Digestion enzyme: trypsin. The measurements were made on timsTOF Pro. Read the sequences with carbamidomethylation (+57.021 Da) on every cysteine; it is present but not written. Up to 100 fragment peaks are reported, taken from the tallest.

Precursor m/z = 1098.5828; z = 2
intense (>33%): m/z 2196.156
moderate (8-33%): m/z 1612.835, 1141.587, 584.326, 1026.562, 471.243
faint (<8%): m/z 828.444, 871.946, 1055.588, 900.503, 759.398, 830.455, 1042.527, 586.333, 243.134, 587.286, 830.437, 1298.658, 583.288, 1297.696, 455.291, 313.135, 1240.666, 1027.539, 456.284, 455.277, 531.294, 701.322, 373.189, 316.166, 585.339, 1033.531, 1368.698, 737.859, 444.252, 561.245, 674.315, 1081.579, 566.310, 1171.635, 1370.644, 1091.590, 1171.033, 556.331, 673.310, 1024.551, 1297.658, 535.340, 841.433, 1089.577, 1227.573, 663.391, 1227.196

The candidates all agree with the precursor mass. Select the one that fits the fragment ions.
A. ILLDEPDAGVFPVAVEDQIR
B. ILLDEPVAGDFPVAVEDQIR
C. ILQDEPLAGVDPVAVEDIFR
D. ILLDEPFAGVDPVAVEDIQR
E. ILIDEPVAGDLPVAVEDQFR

Answer: D
Matches (b and y ions) = 7 for A, 7 for B, 0 for C, 13 for D and 3 for E.

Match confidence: 0.99
Identified fragments: 2196.156 (p); 1612.835 (y15); 1141.587 (y10); 584.326 (b5); 1026.562 (y9); 471.243 (int LLDE); 828.444 (b7); 1055.588 (b10); 759.398 (y6); 587.286 (int PFAGVD); 830.437 (y7); 455.291 (b4); 1240.666 (y11); 531.294 (y4); 373.189 (int PFAG); 316.166 (int PFA); 1033.531 (y19-NH3²⁺); 1368.698 (y13); 566.310 (b5-H2O); 556.331 (a5); 1297.658 (y12); 1089.577 (p-H2O²⁺)